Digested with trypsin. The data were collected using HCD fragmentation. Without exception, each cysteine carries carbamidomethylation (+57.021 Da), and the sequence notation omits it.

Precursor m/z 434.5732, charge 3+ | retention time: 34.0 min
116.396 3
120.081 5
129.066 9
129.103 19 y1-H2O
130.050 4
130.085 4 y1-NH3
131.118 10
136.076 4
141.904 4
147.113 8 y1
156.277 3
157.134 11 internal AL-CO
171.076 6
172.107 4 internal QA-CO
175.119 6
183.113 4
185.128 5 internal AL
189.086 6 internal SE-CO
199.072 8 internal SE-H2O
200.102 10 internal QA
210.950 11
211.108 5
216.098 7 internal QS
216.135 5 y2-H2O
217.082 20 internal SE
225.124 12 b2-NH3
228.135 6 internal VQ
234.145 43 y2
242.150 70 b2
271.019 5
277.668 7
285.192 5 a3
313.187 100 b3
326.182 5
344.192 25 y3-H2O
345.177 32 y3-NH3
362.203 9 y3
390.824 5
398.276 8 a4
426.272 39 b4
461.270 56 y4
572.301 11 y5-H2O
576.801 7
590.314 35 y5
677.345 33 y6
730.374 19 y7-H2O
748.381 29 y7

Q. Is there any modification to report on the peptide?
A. None.

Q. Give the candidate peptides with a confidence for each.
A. IQALQASEVQSK [99%]

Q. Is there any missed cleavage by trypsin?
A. None were missed.